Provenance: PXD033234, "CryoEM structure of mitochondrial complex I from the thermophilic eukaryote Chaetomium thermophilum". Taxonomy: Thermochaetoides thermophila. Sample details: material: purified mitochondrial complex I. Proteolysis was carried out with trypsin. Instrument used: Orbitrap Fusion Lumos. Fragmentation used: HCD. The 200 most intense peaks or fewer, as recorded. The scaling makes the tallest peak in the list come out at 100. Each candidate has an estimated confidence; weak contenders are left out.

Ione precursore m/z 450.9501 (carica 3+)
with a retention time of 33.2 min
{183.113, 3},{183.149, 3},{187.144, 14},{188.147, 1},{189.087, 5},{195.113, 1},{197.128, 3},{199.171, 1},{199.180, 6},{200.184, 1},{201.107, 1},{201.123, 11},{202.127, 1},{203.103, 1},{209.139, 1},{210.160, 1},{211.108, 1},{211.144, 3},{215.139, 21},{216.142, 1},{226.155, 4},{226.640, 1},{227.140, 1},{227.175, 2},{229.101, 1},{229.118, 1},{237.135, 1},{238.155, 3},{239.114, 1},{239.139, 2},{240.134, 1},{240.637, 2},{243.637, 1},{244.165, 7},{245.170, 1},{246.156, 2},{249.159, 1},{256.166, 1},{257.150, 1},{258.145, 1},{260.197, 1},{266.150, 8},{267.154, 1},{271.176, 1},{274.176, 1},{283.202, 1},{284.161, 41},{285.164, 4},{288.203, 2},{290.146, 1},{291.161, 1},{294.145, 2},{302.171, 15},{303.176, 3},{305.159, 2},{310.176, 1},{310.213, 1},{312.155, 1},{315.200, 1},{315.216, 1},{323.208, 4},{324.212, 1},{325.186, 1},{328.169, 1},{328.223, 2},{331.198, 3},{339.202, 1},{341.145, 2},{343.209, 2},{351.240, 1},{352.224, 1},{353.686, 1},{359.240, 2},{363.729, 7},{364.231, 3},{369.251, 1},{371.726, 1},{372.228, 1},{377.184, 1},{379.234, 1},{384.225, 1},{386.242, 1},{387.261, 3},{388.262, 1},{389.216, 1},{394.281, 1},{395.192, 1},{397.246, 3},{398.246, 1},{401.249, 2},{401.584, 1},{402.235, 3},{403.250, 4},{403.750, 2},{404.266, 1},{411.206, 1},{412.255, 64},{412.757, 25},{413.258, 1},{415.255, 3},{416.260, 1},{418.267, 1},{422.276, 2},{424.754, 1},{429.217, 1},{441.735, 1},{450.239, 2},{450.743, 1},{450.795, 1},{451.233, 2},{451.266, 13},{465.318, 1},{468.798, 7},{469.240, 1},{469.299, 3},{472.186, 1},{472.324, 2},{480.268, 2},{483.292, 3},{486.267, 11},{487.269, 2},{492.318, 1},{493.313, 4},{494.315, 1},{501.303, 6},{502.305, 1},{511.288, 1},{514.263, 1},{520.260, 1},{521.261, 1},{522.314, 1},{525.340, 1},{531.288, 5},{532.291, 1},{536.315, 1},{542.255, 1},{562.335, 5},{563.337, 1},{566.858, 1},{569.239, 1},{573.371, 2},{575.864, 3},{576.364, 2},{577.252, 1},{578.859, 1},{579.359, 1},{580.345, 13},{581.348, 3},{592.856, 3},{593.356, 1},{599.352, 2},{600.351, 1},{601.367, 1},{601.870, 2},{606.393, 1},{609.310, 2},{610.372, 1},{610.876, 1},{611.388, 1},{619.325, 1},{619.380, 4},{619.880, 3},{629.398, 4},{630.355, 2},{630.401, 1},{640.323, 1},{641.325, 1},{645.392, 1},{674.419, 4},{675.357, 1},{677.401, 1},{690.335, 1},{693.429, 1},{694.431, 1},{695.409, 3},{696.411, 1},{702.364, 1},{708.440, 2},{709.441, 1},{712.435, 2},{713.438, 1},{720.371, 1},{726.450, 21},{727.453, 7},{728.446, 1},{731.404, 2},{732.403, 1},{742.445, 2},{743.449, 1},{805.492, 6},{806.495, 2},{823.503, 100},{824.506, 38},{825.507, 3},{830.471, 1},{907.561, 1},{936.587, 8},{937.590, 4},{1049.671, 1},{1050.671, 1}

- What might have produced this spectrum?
  #1 LSTLIPPKVASPK: 99%

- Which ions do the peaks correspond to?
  {"183.113": "b2-H2O", "183.149": "IP-CO internal", "187.144": "TL-CO internal", "188.147": "TL-CO internal isotope", "189.087": "ST internal", "195.113": "PP internal", "197.128": "TL-H2O internal", "199.180": "LI-CO internal", "200.184": "LI-CO internal isotope", "201.123": "b2", "202.127": "b2 isotope", "211.144": "IP internal", "215.139": "TL internal", "216.142": "TL internal isotope", "226.155": "y2-H2O", "227.175": "LI internal", "240.134": "VAS-H2O internal", "244.165": "y2", "245.170": "y2 isotope", "258.145": "VAS internal", "274.176": "a3", "284.161": "b3-H2O", "285.164": "b3-H2O isotope", "302.171": "b3", "303.176": "b3 isotope", "310.213": "TLI-H2O internal", "315.200": "y6(2+)", "323.208": "PPK internal", "324.212": "PPK internal isotope", "328.223": "TLI internal", "331.198": "y3", "363.729": "y7(2+)", "364.231": "y7(2+) isotope", "384.225": "y4-H2O", "386.242": "KVAS internal", "387.261": "a4", "388.262": "a4 isotope", "397.246": "b4-H2O", "398.246": "b4-H2O isotope", "402.235": "y4", "403.250": "y8-H2O(2+)", "403.750": "y8-H2O(2+) isotope", "412.255": "y8(2+)", "412.757": "y8(2+) isotope", "413.258": "y12(3+)", "415.255": "b4", "416.260": "b4 isotope", "422.276": "PPKV internal", "468.798": "y9(2+)", "469.299": "y9(2+) isotope", "483.292": "y5-H2O", "493.313": "PPKVA internal", "494.315": "PPKVA internal isotope", "501.303": "y5", "502.305": "y5 isotope", "525.340": "y10(2+)", "566.858": "y11-H2O(2+)", "575.864": "y11(2+)", "576.364": "y11(2+) isotope", "580.345": "PPKVAS internal", "581.348": "PPKVAS internal isotope", "610.372": "y12-H2O(2+)", "610.876": "y12-H2O(2+) isotope", "611.388": "y6-H2O", "619.380": "y12(2+)", "619.880": "y12(2+) isotope", "629.398": "y6", "630.401": "y6 isotope", "708.440": "y7-H2O", "709.441": "y7-H2O isotope", "726.450": "y7", "727.453": "y7 isotope", "805.492": "y8-H2O", "806.495": "y8-H2O isotope", "823.503": "y8", "824.506": "y8 isotope", "825.507": "y8 2nd isotope", "936.587": "y9", "937.590": "y9 isotope", "1049.671": "y10", "1050.671": "y10 isotope"}